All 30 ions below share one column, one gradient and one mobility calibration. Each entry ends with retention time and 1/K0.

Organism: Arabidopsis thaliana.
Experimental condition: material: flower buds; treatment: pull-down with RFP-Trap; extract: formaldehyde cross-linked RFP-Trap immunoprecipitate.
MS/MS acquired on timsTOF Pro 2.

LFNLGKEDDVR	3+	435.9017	32.5	0.767
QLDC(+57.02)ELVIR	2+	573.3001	38.9	0.908
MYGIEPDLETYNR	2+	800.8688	47.1	1.029
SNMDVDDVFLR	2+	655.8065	53.4	0.947
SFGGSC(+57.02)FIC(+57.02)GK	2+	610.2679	33.4	0.904
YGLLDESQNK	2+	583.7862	26.2	0.898
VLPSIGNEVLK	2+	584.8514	48.4	0.896
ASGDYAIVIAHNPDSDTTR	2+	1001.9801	31.4	1.214
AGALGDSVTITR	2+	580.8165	27.6	0.884
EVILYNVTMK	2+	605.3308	48.1	0.909
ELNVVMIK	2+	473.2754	43.3	0.826
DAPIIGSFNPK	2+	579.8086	45.7	0.893
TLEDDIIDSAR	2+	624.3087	42.3	0.966
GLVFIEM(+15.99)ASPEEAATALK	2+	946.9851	65.1	1.143
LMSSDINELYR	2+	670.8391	41.6	0.966
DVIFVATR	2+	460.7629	38.0	0.820
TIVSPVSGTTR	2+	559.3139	21.7	0.857
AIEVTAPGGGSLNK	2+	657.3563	27.5	0.941
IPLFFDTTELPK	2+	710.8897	72.0	1.022
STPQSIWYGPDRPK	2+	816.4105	30.1	1.071
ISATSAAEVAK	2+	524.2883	16.8	0.834
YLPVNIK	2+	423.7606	33.9	0.807
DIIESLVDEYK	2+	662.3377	69.1	0.951
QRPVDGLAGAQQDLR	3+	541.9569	24.5	0.798
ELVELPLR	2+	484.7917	53.4	0.834
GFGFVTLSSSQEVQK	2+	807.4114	52.8	1.071
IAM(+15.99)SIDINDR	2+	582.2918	23.9	0.892
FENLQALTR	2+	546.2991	37.3	0.857
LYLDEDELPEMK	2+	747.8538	53.4	1.025
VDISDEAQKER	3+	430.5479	13.6	0.769